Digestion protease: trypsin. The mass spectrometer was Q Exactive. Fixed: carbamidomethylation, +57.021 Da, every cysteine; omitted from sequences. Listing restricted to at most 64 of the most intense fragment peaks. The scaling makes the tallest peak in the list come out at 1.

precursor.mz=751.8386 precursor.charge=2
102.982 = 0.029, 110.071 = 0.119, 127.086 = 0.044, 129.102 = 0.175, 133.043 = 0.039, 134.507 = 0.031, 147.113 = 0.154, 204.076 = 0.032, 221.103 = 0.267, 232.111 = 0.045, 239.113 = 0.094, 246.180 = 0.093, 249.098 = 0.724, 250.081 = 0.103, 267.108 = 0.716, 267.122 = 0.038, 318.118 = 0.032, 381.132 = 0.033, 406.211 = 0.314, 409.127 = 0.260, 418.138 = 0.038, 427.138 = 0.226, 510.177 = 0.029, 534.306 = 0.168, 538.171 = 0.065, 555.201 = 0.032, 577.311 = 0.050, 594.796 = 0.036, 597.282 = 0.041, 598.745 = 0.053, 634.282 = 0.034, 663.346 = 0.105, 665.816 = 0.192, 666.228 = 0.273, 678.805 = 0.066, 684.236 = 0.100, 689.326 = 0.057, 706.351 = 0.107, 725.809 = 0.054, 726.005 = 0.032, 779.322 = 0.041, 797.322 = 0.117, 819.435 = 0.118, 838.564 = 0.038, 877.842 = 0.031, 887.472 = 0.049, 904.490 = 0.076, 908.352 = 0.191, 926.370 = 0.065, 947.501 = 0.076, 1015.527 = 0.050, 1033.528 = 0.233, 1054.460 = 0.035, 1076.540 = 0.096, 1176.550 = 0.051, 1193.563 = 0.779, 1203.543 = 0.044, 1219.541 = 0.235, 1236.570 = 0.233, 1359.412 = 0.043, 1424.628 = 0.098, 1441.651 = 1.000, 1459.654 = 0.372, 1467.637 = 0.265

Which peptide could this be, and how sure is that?
EHCEQLEK(carb)CVK, 90%

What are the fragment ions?
110.07 is immonium H | 129.10 is y1-H2O | 133.04 is immonium C(cam) | 147.11 is y1 | 239.11 is a2 | 246.18 is y2 | 249.10 is b2-H2O | 267.11 is b2 | 406.21 is y3 | 409.13 is b3-H2O | 418.14 is CEQ internal | 427.14 is b3 | 538.17 is b4-H2O | 577.31 is y4 | 666.23 is b5-H2O | 678.81 is y10-NH3^2 | 684.24 is b5 | 689.33 is y5-NH3 | 706.35 is y5 | 779.32 is b6-H2O | 797.32 is b6 | 819.44 is y6 | 908.35 is b7-H2O | 926.37 is b7 | 947.50 is y7 | 1076.54 is y8 | 1219.54 is y9-NH3 | 1236.57 is y9

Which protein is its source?
Cytochrome b-c1 complex subunit 6, mitochondrial (Uqcrh, P99028), residues 33 to 43.

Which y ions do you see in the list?
y1, y2, y3, y4, y5, y6, y7, y8 and y9.

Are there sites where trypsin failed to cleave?
None present.